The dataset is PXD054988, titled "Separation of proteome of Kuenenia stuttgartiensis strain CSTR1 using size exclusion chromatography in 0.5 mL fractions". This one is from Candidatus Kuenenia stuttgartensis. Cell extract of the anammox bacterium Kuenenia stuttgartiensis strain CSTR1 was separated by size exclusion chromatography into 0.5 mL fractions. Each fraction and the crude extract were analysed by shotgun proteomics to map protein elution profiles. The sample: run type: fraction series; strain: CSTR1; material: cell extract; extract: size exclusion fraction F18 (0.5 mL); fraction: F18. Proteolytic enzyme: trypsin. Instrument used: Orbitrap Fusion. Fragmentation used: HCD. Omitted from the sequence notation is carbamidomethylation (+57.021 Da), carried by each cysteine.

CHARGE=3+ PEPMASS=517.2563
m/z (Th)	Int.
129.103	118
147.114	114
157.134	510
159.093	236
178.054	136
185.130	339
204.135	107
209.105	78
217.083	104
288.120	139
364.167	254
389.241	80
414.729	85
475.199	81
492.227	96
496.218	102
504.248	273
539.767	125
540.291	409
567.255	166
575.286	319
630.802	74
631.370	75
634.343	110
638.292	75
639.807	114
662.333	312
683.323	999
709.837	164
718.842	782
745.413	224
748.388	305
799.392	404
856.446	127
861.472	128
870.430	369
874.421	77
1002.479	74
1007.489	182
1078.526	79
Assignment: IASEAAHAHGIQCGK
Certainty: near certain
Mods: only the fixed ones
Theoretical neutral mass: 1548.7467 Da
Precursor mass error: +0.2 ppm
Share of listed intensity explained: 72%
Bond coverage: 13 of 14
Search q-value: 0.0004
Measured neutral mass: 1548.747 Da
Order not fixed by the main ion series: G10-I11
Ion assignments: 129.103 y1-18, 147.114 y1, 157.134 a2, 185.130 b2, 204.135 y2, 209.105 internal-AH, 217.083 internal-SE, 288.120 internal-ASE, 364.167 y3, 475.199 y4-17, 492.227 y4, 504.248 y9^2+, 539.767 y10^2+, 575.286 y11^2+, 630.802 y12-18^2+, 639.807 y12^2+, 662.333 y6, 683.323 y13^2+, 709.837 y14-18^2+, 718.842 y14^2+, 799.392 y7, 870.430 y8, 1007.489 y9, 1078.526 y10